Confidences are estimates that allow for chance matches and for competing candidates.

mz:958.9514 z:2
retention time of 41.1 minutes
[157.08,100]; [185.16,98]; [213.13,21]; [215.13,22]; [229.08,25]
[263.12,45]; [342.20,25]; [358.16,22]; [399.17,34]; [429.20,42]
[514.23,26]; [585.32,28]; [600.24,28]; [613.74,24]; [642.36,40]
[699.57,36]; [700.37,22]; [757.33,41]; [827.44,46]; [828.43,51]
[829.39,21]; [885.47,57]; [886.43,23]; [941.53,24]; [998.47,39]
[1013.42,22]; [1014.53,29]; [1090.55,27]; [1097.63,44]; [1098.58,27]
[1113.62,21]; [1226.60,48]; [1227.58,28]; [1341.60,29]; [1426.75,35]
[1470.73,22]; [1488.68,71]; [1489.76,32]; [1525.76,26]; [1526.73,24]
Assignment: ALEDPDGEWGDKIVELM
Probability: 0.90
Modified residues: none; Error: +0.5 ppm; Explained intensity: 41%; Backbone bonds with an ion: 7 of 16; Neutral mass: 1915.888 Da; Termini: one end was not made by the enzyme; Stretches of unproven order: A1-L2, E3-D4, P5-E8, G10-I13, L16-M17
Annotation:
[157.08,100] <a2>; [185.16,98] <b2>; [213.13,21] <?>; [215.13,22] <?>; [229.08,25] <?>
[263.12,45] <y2>; [342.20,25] <?>; [358.16,22] <?>; [399.17,34] <?>; [429.20,42] <b4>
[514.23,26] <?>; [585.32,28] <?>; [600.24,28] <?>; [613.74,24] <?>; [642.36,40] <?>
[699.57,36] <?>; [700.37,22] <?>; [757.33,41] <?>; [827.44,46] <b8>; [828.43,51] <?>
[829.39,21] <?>; [885.47,57] <?>; [886.43,23] <?>; [941.53,24] <?>; [998.47,39] <?>
[1013.42,22] <b9>; [1014.53,29] <?>; [1090.55,27] <y9>; [1097.63,44] <?>; [1098.58,27] <?>
[1113.62,21] <?>; [1226.60,48] <?>; [1227.58,28] <?>; [1341.60,29] <?>; [1426.75,35] <b13>
[1470.73,22] <y13-H2O>; [1488.68,71] <y13>; [1489.76,32] <y13 M+1>; [1525.76,26] <b14>; [1526.73,24] <b14 M+1>

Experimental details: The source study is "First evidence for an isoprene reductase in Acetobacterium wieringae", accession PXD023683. Sample conditions: organism: enrichment culture (Acetobacterium wieringae and Comamonas sp.); material: cells; medium: H2/bicarbonate minimal medium; treatment: no isoprene; time: 10 days. The sample was digested using trypsin. Instrument: Orbitrap Fusion Lumos; fragmentation: HCD. The fragment scans are low resolution (about ±0.5 m/z).